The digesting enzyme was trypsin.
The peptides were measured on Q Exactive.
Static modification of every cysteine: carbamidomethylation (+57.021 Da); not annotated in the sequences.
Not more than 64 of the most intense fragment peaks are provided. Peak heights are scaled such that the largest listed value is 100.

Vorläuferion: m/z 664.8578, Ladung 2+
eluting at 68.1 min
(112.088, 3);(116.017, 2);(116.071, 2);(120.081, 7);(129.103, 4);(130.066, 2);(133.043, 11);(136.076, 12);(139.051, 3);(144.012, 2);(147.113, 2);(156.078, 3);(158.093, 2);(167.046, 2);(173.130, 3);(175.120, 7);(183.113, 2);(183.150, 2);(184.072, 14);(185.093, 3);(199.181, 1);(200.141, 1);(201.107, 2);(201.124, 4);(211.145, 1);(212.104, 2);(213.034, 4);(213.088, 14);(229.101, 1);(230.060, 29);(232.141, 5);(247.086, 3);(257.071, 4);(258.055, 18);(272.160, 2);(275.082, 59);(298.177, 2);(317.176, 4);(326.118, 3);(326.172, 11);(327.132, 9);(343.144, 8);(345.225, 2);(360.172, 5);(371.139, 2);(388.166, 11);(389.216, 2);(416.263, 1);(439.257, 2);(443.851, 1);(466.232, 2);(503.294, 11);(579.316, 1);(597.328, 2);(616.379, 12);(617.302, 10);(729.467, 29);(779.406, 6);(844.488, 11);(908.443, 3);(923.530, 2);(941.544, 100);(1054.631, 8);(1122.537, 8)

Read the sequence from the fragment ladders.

Precursor m/z = 664.8578, charge = 2+, neutral mass = 1327.701 Da.

y series | from C-terminus | start H2O + H+ (19.018):
y1 175.120: +156.102 = R
y2 232.141: +57.021 = G
y3 345.225: +113.084 = L/I
y4 416.263: +71.038 = A
y5 503.294: +87.031 = S
y6 616.379: +113.085 = L/I
y7 729.467: +113.088 = L/I
y8 844.488: +115.021 = D
y9 941.544: +97.056 = P
y10 1054.631: +113.087 = L/I
Intact peptide (MH+) less the final y ion: 274.08 = perhaps C(+57.02) + N (order unknown)

b ions: N-terminus first, starting mass one proton (1.007):
b2 275.082: +274.075 = perhaps C(+57.02) + N (order unknown)
b3 388.166: +113.084 = L/I

Partial sequence: [274.075]LPDLLSALGR. L is written for L/I.

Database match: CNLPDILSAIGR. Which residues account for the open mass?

274.075 Da is C(cam)N, whose residues add up to 274.074.
Its calculated mass is 1327.692 Da, and the precursor gives 1327.701.

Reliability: 99%
Peaks accounted for: 175.12: y1, 232.14: y2, 345.23: y3, 416.26: y4, 503.29: y5, 616.38: y6, 729.47: y7, 844.49: y8, 941.54: y9, 1054.63: y10, 275.08: b2, 388.17: b3, 158.09: y1-NH3, 923.53: y9-H2O, 257.07: b2-H2O, 258.06: b2-NH3, 371.14: b3-NH3, 133.04: a1, 247.09: a2, 360.17: a3, 173.13: int LS-CO, 183.11: int LS-H2O, 183.15: int LP-CO, 185.09: int PD-CO, 201.12: int LS, 211.15: int LP, 213.09: int PD, 272.16: int LSA, 326.17: int LPD, 439.26: int LPDI, 597.33: int PDILSA, 112.09: R-NH3 immonium